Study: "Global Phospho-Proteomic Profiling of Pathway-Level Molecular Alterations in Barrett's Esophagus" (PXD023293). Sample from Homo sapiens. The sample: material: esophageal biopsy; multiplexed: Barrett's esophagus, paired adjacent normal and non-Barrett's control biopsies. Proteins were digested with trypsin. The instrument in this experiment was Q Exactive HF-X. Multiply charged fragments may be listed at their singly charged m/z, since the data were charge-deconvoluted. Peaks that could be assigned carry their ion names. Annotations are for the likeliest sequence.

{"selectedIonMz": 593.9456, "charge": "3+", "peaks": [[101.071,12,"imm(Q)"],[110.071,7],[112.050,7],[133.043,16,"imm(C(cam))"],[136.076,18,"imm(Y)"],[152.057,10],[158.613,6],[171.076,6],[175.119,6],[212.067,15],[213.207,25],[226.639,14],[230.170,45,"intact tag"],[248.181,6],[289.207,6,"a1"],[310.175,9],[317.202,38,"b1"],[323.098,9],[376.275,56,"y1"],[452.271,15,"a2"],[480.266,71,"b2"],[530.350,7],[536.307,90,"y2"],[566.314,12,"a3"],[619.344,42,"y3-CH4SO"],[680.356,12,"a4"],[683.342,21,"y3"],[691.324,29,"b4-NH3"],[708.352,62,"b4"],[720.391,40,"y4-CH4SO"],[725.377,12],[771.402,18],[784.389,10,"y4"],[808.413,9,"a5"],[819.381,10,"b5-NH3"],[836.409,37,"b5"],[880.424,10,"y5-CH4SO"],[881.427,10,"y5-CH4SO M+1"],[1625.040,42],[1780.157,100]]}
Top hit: (+229.16)-SYNNQC(+57.02)TM(+15.99)C(+57.02)K(+229.16) (confident)
Modified residues: a TMT 6/10/11-plex tag on the N-terminus, carbamidomethylation on C6, oxidation on M8, carbamidomethylation on C9 and a TMT 6/10/11-plex tag on K10; Chemical formula: C66[13C]8H120N18[15N]2O24S3; Mass error: -0.3 ppm; Intensity explained: 69%; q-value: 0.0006; Order taken from the database: none